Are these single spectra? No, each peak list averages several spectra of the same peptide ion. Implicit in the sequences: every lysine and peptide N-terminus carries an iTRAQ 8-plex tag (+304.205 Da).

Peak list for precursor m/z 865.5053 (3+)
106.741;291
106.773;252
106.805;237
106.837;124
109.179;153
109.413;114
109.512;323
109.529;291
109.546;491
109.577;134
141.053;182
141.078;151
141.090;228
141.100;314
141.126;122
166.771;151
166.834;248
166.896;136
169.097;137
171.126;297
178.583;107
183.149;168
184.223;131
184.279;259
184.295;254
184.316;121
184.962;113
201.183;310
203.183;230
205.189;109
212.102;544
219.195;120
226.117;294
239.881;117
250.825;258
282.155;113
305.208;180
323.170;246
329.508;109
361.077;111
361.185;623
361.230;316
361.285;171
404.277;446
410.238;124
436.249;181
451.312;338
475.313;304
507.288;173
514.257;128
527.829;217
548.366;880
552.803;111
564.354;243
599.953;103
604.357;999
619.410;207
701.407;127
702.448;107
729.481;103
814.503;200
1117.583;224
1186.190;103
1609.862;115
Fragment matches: 451.312 [y(1) +K] | 548.366 [y(2) +P] | 619.410 [y(3) +A] | 527.829 [y(7)^2+] | 404.277 [b(1) +V] | 475.313 [b(2) +A] | 604.357 [b(3) +E] | 701.407 [b(4) +P] | 814.503 [b(5) +L] | 1117.583 [b(8) +TSD] | 323.170 [internal PPQ] | 410.238 [internal PQLA] | 436.249 [internal PPQL] | 507.288 [internal PPQLA] | 305.208 [tag ion]
Candidate peptides: {"VAEPLTSDLPNVPPQLAPK": "99%"}
PTMs: only the fixed ones
Formula: C104[13C]14H196N28[15N]2O34
Cleavages seen: 10 of 18
From protein: Probable mitochondrial-processing peptidase subunit alpha-1, mitochondrial (MPPalpha1, Q9ZU25)
Position in protein: 273-291

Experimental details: This sample is of Arabidopsis thaliana origin. Precursor fragmentation: HCD.